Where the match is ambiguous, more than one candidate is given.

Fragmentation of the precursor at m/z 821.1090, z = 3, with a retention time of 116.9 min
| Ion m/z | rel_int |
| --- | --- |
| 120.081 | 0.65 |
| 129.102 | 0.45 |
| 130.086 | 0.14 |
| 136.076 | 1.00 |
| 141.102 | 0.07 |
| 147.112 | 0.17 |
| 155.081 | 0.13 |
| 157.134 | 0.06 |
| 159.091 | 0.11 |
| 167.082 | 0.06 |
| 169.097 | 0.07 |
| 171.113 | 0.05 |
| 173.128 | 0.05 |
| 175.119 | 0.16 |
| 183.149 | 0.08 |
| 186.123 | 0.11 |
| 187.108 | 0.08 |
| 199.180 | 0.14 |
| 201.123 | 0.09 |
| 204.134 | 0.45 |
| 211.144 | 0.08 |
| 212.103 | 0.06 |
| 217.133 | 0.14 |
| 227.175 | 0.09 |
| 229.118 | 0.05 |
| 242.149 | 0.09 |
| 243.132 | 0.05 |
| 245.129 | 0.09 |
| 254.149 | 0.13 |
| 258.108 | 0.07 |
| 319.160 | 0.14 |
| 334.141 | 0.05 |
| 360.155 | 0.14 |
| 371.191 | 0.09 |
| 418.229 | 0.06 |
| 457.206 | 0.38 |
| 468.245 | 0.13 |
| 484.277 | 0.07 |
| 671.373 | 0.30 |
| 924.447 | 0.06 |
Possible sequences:
1) LLQEILKDFAYPPFDPGVVDGK | 90%
Mods: none
Elemental formula: C117H177N25O33
Theoretical neutral mass: 2460.2941 Da
Precursor error: +4.5 ppm
Bond coverage: 7 of 21
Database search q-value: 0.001
Protein match: Peptidoglycan-binding domain 1 protein (BN381_40045, R4Z550)
Protein positions: 92-113
Order not shown by the fragments: Q3-E4, I5-D15, P16-V18
Peak annotations:
mz,ion
147.112,y1
204.134,y2
319.160,y3
418.229,y4
671.373,y7
227.175,b2
484.277,b4
129.102,y1-H2O
130.086,y1-NH3
186.123,y2-H2O
187.108,y2-NH3
199.180,a2
155.081,int. PG
217.133,int. PF-CO
242.149,int. LQ
243.132,int. EI
245.129,int. PF
254.149,int. PGV
258.108,int. QE
334.141,int. DFA
360.155,int. PFD
371.191,int. LQE
457.206,int. PPFD
468.245,int. PGVVD
120.081,imm(F)
136.076,imm(Y)

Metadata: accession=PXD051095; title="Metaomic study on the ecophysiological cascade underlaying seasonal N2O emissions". Conditions of this sample: organism: wastewater treatment plant microbial community; extract: total protein, tryptic peptides. The peptides come from proteins digested with trypsin. MS instrument: Q Exactive Plus | fragmentation: HCD.